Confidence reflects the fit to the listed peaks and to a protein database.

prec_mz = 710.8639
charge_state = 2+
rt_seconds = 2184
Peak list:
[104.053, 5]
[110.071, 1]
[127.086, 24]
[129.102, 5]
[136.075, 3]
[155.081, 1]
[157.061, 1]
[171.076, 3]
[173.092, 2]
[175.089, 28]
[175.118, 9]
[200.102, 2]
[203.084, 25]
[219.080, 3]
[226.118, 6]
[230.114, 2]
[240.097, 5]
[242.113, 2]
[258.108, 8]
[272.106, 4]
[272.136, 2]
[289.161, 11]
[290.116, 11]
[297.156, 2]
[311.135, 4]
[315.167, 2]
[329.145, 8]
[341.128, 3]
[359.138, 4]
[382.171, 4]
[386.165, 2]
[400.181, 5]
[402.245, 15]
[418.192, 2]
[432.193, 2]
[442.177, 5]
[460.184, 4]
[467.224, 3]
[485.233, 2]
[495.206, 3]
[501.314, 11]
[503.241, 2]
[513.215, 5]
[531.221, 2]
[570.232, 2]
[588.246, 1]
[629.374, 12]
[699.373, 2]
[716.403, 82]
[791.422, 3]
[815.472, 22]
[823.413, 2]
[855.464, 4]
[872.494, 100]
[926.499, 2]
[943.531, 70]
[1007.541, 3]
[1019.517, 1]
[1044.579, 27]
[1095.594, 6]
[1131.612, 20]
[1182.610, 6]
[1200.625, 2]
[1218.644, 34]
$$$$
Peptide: AMSSTAGVSQVLNR
Posterior probability: 99%
Calculated monoisotopic mass: 1419.7140 Da; Intensity explained: 80%; Bonds covered: 12 of 13; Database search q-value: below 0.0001; Residues whose order the peaks leave open: A1-M2
Fragment matches: M immonium = 104.053, TA-18 internal = 155.081, TA internal = 173.092, a2 = 175.089, y1 = 175.118, b2 = 203.084, MS internal = 219.080, TAG internal = 230.114, b3-18 = 272.106, y2-17 = 272.136, y2 = 289.161, b3 = 290.116, VSQ-18 internal = 297.156, VSQ internal = 315.167, b4-18 = 359.138, y3 = 402.245, b5-18 = 460.184, y4 = 501.314, b6-18 = 531.221, b7-18 = 588.246, y5 = 629.374, y6-17 = 699.373, y6 = 716.403, y7 = 815.472, y8-17 = 855.464, y8 = 872.494, y9-17 = 926.499, y9 = 943.531, y10 = 1044.579, y11 = 1131.612, y12-18 = 1200.625, y12 = 1218.644

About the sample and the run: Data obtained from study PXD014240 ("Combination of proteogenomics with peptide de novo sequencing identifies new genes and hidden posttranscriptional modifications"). This one is from Sordaria macrospora. Experimental condition: strain: R19027 (wild type); genotype: wild type; genome: PRJNA391581; material: mycelium; time: 7 days; medium: BMM liquid medium; method: trypsin digestion, pH 8. The digesting enzyme was trypsin.